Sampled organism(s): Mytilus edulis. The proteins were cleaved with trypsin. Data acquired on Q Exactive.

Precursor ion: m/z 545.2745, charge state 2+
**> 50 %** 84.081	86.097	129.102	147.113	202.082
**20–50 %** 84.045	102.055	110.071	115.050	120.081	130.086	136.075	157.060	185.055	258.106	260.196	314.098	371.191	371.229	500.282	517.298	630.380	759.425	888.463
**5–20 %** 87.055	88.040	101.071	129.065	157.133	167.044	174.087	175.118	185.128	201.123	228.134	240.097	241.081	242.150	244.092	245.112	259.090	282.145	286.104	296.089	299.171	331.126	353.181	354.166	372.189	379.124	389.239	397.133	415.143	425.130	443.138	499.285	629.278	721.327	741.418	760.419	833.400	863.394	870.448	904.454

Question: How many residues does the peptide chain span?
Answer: Peptide length = 9 residues.

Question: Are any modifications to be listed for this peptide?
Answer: No reportable modification.

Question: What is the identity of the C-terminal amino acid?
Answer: K, that is, lysine.

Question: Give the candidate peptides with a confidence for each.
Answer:
#1 SNEEIQEIK (almost certain, 99%)

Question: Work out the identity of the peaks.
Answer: 84.045: imm(E-H2O) | 84.081: imm(K-NH3) | 86.097: imm(L/I) | 87.055: imm(N) | 101.071: imm(Q) | 102.055: imm(E) | 129.102: y1-H2O | 130.086: y1-NH3 | 147.113: y1 | 174.087: a2 | 185.055: b2-NH3 | 202.082: b2 | 240.097: int(QE-H2O) | 241.081: int(EE-H2O) | 242.150: int(IQ) | 244.092: int(NE) | 258.106: int(QE) | 259.090: int(EE) | 260.196: y2 | 314.098: b3-NH3 | 331.126: b3 | 353.181: int(EIQ-H2O) | 371.191: int(EIQ) | 371.229: y3-H2O | 389.239: y3 | 443.138: b4-NH3 | 499.285: y4-H2O | 517.298: y4 | 630.380: y5 | 741.418: y6-H2O | 759.425: y6 | 870.448: y7-H2O | 888.463: y7

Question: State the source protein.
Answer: Annexin (MEDL_29167, A0A8S3S307), residues 118 to 126.

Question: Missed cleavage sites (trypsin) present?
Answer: No, none.

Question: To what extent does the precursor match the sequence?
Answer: The theoretical value, m/z 545.2748, yields a relative error of -0.5 ppm.